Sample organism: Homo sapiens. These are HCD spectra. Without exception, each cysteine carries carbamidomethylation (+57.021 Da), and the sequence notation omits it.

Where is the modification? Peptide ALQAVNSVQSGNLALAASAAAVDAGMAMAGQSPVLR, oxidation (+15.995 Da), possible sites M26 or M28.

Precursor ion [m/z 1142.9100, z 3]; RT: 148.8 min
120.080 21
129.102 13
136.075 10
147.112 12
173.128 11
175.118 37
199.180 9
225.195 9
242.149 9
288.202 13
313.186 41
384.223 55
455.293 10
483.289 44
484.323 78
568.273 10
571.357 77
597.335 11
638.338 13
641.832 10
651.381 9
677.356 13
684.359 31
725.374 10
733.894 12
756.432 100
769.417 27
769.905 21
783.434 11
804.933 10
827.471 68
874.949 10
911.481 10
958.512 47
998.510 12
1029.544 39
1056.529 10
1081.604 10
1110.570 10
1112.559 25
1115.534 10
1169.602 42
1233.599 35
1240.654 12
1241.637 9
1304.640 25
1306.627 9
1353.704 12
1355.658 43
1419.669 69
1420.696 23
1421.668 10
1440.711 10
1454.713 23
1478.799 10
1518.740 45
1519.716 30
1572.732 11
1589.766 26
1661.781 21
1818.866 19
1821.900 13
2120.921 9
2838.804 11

The modification resides on M26; written in full, ALQAVNSVQSGNLALAASAAAVDAGM(+15.99)AMAGQSPVLR. When tested against y9 at 958.512 and y10 at 1029.544, the placement at M26 holds and the placement at M28 does not.

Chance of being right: 99%
What each peak is: y7 at 756.432, y4 at 484.323, y5 at 571.357, y14 at 1419.669, y8 at 827.471, b4 at 384.223, y9 at 958.512, y15 at 1518.740, b5 at 483.289, b12 at 1169.602, b3 at 313.186, y10 at 1029.544, y1 at 175.118, y12 at 1233.599, b7 at 684.359, y16 at 1589.766, y13 at 1304.640, y19 at 1818.866, y2 at 288.202, b14 at 1353.704, b10 at 998.510, b8 at 783.434, y16-NH3 at 1572.732, b6 at 597.335, b9 at 911.481, a5 at 455.293, internal-LQ at 242.149